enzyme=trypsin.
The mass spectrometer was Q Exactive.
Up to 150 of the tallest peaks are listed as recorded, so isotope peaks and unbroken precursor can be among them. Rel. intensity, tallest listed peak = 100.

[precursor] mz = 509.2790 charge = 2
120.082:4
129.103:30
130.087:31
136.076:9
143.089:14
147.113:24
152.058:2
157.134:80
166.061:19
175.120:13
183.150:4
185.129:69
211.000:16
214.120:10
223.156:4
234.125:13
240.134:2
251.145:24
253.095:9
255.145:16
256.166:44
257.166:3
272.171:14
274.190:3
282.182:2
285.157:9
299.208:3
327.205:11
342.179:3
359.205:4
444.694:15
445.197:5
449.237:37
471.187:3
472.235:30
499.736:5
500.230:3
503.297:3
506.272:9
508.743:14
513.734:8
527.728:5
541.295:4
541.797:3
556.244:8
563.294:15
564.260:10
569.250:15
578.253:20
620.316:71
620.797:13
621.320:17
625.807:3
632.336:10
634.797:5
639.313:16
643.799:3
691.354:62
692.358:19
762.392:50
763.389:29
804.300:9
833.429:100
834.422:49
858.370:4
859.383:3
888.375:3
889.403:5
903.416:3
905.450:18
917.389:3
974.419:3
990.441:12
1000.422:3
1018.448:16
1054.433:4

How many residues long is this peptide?
Number of residues: 11.

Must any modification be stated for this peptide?
Modifications to report: none.

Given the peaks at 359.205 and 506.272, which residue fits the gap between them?
With a residue mass of 147.068, phenylalanine (F) matches the gap of 147.067.

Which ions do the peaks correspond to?
120.08 [imm(F)], 157.13 [a2], 175.12 [y1], 185.13 [b2], 214.12 [int. AAA], 255.15 [y2-NH3], 256.17 [b3], 272.17 [y2], 299.21 [a4], 327.21 [b4], 342.18 [y3-NH3], 359.21 [y3], 506.27 [y4], 563.29 [y5], 620.32 [y6], 621.32 [y6 isotope], 691.35 [y7], 692.36 [y7 isotope], 762.39 [y8], 763.39 [y8 isotope], 833.43 [y9]

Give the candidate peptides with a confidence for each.
AIAAAGGFSPR
Probability correct: 0.99
Next best: none

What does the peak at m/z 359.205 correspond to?
m/z 359.205 is due to y3, that is, the last 3 residues (SPR), charge 1+.

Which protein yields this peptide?
Capsule polysaccharide export protein, hypothetical (BruAb1_0798, Q57DW8), residues 145 to 155.